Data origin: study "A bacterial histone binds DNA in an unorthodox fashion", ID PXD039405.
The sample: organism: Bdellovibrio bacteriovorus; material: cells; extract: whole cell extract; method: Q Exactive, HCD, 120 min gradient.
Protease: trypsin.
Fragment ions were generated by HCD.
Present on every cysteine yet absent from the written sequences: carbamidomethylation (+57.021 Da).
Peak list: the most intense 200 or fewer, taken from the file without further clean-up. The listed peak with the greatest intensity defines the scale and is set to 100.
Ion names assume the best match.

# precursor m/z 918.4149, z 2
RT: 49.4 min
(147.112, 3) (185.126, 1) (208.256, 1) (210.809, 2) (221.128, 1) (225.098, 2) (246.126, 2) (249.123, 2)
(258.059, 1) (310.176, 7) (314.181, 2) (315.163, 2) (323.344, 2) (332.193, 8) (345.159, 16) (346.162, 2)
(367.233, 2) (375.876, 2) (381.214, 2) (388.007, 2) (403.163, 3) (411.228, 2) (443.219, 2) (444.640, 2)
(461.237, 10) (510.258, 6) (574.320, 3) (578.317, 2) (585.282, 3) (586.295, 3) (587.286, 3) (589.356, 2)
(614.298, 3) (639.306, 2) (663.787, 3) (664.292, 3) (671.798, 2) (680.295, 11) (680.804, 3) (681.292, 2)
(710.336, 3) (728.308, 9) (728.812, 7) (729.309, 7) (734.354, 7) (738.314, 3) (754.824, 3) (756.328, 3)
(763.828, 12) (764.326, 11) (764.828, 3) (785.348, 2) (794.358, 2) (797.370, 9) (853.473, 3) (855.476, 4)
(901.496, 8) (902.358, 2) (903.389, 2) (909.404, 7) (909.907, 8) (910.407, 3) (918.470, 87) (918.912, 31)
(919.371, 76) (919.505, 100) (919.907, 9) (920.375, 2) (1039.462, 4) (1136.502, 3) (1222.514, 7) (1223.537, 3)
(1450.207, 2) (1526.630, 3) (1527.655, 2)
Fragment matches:
mz,ion
763.83,b14++
680.30,y12++
764.33,b14++ M+1
728.31,b13++
797.37,y7+
909.91,precursor-H2O++ M+1
310.18,y2+
729.31,b13++ M+2
728.81,b13++ M+1
909.40,precursor-H2O++
1222.51,y11+
510.26,y4+
1039.46,b9+
1526.63,b14+
910.41,precursor-H2O++ M+2
664.29,b12++ M+1
764.83,b14++ M+2
614.30,b5+
663.79,b12++
710.34,y6+
754.82,b14-H2O++
147.11,y1+
586.30,a5+
639.31,y5+
249.12,b2+
381.21,y3+
794.36,y14++
785.35,y14-H2O++
225.10,int. HS
671.80,y12-NH3++
221.13,a2+
Proposed peptide: FTIDHSSNHSAEEAYK (99%)
PTMs: none
Monoisotopic mass: 1834.8122 Da
Precursor error: +1.7 ppm
Explained intensity: 26%
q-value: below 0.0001
Organism: Bdellovibrio bacteriovorus
Order taken from the database: F1-T2, I3-D4, S6-H9